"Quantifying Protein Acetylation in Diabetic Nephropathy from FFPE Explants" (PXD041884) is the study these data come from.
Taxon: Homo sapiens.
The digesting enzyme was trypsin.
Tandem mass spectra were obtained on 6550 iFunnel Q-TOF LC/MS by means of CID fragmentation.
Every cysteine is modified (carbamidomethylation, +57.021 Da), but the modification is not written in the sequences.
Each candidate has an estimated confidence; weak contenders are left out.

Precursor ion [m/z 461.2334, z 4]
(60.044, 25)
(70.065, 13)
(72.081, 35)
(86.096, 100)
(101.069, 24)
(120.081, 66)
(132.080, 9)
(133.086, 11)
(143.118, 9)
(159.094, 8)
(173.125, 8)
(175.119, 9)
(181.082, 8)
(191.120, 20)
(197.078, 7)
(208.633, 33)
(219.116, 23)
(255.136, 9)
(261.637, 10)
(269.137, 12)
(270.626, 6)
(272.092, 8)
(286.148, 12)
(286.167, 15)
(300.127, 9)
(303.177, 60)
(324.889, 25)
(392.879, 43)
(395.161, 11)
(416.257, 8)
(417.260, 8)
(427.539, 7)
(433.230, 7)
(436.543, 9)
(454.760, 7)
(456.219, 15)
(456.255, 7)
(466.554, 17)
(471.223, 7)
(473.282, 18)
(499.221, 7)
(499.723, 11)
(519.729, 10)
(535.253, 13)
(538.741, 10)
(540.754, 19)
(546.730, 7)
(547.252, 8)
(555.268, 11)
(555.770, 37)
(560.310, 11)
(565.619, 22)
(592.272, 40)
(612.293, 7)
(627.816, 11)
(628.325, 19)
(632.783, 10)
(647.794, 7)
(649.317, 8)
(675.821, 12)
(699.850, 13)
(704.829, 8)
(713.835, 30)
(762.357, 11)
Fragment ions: 175.119 = y(1) | 303.177 = y(2) | 416.257 = y(3) | 208.633 = y(3)(2+) | 473.282 = y(4) | 560.310 = y(5) | 499.221 = y(9)(2+) | 555.770 = y(10)(2+) | 219.116 = b(2) | 286.148 = y(2)-NH3 | 456.255 = y(4)-NH3 | 547.252 = y(10)-NH3(2+) | 191.120 = a(2) | 60.044 = Imm-S | 72.081 = Imm-V | 86.096 = Imm-L/I | 101.069 = Imm-Q | 120.081 = Imm-F | 159.094 = Imm-W
Candidate peptides:
#1 FALITWIGENVSGLQR with a calcium ion in place of two protons (+37.947 Da) (unlocalised) (good)
Precursor neutral mass: 1840.904 Da